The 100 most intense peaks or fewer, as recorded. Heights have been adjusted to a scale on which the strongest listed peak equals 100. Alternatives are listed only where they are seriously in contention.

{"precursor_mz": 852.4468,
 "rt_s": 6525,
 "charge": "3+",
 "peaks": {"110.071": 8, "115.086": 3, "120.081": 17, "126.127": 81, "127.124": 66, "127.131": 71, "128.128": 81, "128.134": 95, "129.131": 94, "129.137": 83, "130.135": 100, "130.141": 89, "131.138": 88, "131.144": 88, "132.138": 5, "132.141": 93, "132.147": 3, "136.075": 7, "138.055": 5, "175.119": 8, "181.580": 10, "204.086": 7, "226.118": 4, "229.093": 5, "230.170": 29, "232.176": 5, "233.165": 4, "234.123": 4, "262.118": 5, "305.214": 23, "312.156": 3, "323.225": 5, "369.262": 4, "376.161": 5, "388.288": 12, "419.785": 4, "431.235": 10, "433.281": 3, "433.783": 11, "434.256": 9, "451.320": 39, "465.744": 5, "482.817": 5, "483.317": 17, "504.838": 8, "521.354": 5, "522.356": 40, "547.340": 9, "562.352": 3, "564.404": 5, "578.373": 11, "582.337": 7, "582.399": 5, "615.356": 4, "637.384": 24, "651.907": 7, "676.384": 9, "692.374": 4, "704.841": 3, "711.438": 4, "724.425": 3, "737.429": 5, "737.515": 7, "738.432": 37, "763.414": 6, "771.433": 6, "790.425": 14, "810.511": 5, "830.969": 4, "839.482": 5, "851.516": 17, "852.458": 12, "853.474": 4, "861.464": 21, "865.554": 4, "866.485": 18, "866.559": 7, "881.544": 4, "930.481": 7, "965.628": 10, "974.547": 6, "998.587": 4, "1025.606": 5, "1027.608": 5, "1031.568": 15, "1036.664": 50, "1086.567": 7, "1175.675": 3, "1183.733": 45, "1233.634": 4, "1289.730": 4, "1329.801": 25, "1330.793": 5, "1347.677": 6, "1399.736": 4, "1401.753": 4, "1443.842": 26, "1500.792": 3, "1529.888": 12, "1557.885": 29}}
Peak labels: 175.119 y1, 615.356 y6, 930.481 y9, 465.744 y9 2+, 434.256 b1, 547.340 b2, 676.384 b3, 790.425 b4, 861.464 b5, 974.547 b6, 1031.568 b7, 866.485 y9-CH4SO, 1086.567 y11-CH4SO, 1233.634 y12-CH4SO, 1347.677 y14-CH4SO, 120.081 immonium F, 136.075 immonium Y, 305.214 tag ion, 126.127 reporter ion, 127.124 reporter ion, 127.131 reporter ion, 128.128 reporter ion, 128.134 reporter ion, 129.131 reporter ion, 129.137 reporter ion, 130.135 reporter ion, 130.141 reporter ion, 131.138 reporter ion, 131.144 reporter ion, 132.138 reporter ion, 132.141 reporter ion, 132.147 reporter ion
Hits: {"[TMTpro]-ELENALGIGGFGYPAM[Oxidation]AAINAR": "90%", "[TMTpro]-ELENALGIGGFGYP[Oxidation]AMAAINAR": "5%"}
Formula: C107[13C]7H180N28[15N]2O34S
Calculated mass: 2554.3174 Da
Precursor mass error: +0.4 ppm
Bonds covered: 10 of 21
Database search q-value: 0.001
From protein: Protein disulfide-isomerase A6 (Pdia6, Q922R8)
Protein's organism: Mus musculus
Neutral mass: 2554.319 Da
Cleavage: one end was not made by the enzyme
Stretches of unproven order: I8-Y13, P14-M16, A17-A21

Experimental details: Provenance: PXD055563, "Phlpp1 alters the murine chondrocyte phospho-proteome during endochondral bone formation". The sample under study is from Mus musculus. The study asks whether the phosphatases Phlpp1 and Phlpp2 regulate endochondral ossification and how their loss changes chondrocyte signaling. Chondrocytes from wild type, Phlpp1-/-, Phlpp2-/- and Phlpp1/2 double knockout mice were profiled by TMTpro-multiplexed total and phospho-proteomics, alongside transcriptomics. Recorded for this sample: material: chondrocytes; extract: total protein (unenriched); fraction: 07. Digested with trypsin. The mass spectrometer used for acquisition was Orbitrap Fusion Lumos.